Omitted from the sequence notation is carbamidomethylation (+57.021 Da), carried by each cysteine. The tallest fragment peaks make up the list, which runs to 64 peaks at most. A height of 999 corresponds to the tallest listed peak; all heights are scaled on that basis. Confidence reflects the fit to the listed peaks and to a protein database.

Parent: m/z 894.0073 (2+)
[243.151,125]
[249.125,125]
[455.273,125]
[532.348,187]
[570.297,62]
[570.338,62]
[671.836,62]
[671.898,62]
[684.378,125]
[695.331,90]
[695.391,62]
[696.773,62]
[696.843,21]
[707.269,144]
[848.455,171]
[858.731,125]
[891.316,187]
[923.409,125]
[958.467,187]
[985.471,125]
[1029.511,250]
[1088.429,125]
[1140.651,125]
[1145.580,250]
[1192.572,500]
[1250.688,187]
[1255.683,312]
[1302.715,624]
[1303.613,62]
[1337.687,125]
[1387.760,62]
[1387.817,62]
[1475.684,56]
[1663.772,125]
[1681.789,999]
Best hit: KVTAHFITELDKGLSK
Reliability: fairly high
Monoisotopic mass: 1785.9989 Da | Error: +0.7 ppm | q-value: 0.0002
Marked peaks: {"b11": 1255.683, "y5": 532.348, "y11": 1250.688, "b6": 684.378, "b10": 1140.651, "y12": 1387.760}

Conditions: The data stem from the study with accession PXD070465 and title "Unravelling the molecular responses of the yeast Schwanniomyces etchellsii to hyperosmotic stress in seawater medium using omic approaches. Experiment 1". Sample conditions: organism: Schwanniomyces etchellsii; strain: CECT 11406; material: yeast cells. The peptides result from digestion with trypsin. Note that the instrument was TripleTOF 6600+.